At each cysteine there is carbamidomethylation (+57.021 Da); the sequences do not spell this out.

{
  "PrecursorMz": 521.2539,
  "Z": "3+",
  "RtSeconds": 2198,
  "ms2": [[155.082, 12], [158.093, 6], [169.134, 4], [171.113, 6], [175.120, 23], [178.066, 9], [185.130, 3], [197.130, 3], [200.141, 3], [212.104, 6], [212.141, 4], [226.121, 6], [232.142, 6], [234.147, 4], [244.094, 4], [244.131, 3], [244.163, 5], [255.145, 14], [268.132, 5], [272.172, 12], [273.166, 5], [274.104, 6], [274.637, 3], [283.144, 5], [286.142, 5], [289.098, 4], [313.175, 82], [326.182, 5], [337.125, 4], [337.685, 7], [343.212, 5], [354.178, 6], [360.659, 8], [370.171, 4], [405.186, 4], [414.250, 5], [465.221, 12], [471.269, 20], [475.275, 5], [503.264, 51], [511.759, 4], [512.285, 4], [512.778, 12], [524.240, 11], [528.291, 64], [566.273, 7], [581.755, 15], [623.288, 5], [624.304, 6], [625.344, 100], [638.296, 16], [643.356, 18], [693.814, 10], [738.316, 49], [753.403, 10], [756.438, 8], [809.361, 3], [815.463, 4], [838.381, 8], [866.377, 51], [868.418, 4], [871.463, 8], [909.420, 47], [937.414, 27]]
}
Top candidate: not identified

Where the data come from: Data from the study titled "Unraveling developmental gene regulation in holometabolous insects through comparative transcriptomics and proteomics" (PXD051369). The material is from Bombyx mori. Sample conditions: material: whole animal; time: pupa, day 3 post-pupation; stage: pupa. Protease used: trypsin. Acquired on Orbitrap Exploris 480 with HCD.